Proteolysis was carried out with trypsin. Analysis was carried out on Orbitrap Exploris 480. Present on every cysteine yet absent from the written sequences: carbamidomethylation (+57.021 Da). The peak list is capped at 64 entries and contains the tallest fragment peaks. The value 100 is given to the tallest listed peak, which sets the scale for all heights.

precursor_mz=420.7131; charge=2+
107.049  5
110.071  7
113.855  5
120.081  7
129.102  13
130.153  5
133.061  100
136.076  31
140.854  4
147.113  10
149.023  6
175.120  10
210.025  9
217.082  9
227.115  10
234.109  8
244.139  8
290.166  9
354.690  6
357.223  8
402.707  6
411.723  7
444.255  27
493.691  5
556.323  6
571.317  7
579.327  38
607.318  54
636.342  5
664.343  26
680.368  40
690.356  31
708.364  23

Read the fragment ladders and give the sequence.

The precursor at m/z 420.7131, charge 2+, has a neutral mass of 839.412 Da.

The b-ion series, read from the N-terminus, with a start of 1.007 (one proton):
b2 244.139: +243.132 = a gap, perhaps D + K, or R + S
b3 357.223: +113.084 = L/I
b4 444.255: +87.032 = S
b5 607.318: +163.063 = Y
b6 708.364: +101.046 = T
Delta mass, final b ion to full peptide (MH+ minus water): 114.04 = N

That gives {243.132}LSYTN; these steps do not settle the rest. L stands for leucine or isoleucine, which have the same mass.

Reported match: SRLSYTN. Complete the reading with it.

243.132 = SR (calculated 243.133)
The peptide's calculated mass is 839.414 Da.

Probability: 99%
Fragment annotation:
y1: 133.061
b5: 607.318
a6: 680.368
a5: 579.327
imm. Y: 136.076
b6-H2O: 690.356
b4: 444.255
b6: 708.364
b2-NH3: 227.115
y2-NH3: 217.082
b3: 357.223
b2: 244.139
y2: 234.109
b6^2: 354.690